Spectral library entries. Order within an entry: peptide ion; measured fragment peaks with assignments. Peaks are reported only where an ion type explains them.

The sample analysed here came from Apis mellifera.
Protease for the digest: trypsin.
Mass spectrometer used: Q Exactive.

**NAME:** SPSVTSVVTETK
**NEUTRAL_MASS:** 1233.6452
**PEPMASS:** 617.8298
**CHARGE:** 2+
mz	Intensity	label
129.102	3844	y1-18
130.087	1965	y1-17
147.113	3023	y1
157.097	5162	a2
167.081	1098	b2-18
185.092	4795	b2
248.160	3351	y2
254.113	5139	b3-18
270.144	1316	internal SVT-18
272.123	2727	b3
288.156	987	internal SVT
353.185	1382	b4-18
478.251	3837	y4
577.320	3123	y5
763.422	4381	y7
864.467	10000	y8
963.536	2856	y9
1050.567	3290	y10
Est. probability: 99%